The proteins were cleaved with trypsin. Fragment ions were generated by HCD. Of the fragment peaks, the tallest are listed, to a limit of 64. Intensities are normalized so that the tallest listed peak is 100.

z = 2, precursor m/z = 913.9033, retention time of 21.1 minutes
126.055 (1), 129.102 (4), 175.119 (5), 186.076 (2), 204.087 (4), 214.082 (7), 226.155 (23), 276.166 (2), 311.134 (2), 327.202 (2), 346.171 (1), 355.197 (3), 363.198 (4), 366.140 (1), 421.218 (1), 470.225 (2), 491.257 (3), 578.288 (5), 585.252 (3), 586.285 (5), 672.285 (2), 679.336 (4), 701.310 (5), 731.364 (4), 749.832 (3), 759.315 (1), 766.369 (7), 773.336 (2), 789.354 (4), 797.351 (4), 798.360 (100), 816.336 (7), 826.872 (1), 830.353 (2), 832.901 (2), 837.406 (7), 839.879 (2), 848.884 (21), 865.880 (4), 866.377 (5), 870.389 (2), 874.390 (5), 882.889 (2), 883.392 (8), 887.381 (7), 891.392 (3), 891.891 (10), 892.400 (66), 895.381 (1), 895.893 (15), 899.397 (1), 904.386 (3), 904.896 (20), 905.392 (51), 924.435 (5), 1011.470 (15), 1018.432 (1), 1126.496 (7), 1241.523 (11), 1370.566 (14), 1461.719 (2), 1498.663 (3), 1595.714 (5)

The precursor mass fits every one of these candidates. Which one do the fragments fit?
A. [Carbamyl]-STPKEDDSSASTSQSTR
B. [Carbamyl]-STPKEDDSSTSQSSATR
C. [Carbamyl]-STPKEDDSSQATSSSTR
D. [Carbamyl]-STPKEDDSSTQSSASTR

A
Matching b and y ions: 21 for A, 16 for B, 17 for C and 17 for D.

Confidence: 0.99
Peak assignments: y1 (175.12), b2-H2O (214.08), int. PK (226.16), y2 (276.17), b3-H2O (311.13), int. TPK (327.20), y3-NH3 (346.17), int. PKE (355.20), y3 (363.20), int. PKED (470.23), y4 (491.26), y5 (578.29), int. PKEDD (585.25), b5 (586.29), int. PKEDDS (672.29), y6 (679.34), b6 (701.31), y14^2+ (749.83), y7 (766.37), y15-H2O^2+ (789.35), y15^2+ (798.36), b7 (816.34), y8 (837.41), y16-H2O^2+ (839.88), y16^2+ (848.88), prec-H2O^2+ (904.90), prec-NH3^2+ (905.39), y9 (924.44), y10 (1011.47), y11 (1126.50), y12 (1241.52), y13 (1370.57), y14 (1498.66), y15 (1595.71)